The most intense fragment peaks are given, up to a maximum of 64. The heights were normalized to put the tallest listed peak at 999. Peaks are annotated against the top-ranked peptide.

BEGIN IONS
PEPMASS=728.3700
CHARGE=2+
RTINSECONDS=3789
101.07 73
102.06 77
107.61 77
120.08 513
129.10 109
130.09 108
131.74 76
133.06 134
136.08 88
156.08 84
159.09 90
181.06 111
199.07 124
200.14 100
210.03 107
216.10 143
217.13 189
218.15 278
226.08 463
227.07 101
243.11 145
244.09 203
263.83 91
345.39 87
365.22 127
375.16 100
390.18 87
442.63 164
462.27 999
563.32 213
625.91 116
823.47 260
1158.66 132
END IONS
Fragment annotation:
mz,ion
101.07,imm Q
102.06,imm E
120.08,imm F
129.10,y1-H2O
130.09,y1-NH3
200.14,y2-H2O
216.10,a2
218.15,y2
226.08,b2-H2O
227.07,b2-NH3
243.11,internal NQ
244.09,b2
365.22,y3
390.18,internal NQF
462.27,y4
563.32,y5
823.47,y7
Leading candidate: NENQFFITPFAK
Estimated confidence: 0.99
Molecular formula: C69H98N16O19
Monoisotopic mass: 1454.7194 Da
Protein: Uncharacterized protein (HMPREF9195_00920, A0AA87NTH5)
Protein positions: 106-117
Precursor neutral mass: 1454.725 Da

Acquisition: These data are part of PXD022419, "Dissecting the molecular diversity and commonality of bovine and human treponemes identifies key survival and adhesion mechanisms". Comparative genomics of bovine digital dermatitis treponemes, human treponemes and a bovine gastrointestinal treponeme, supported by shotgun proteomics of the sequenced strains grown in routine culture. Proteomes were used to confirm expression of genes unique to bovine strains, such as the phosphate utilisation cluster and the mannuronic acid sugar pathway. Experimental condition: material: cell pellet. Peptides were produced with trypsin as the protease. The measurements were made on Q Exactive.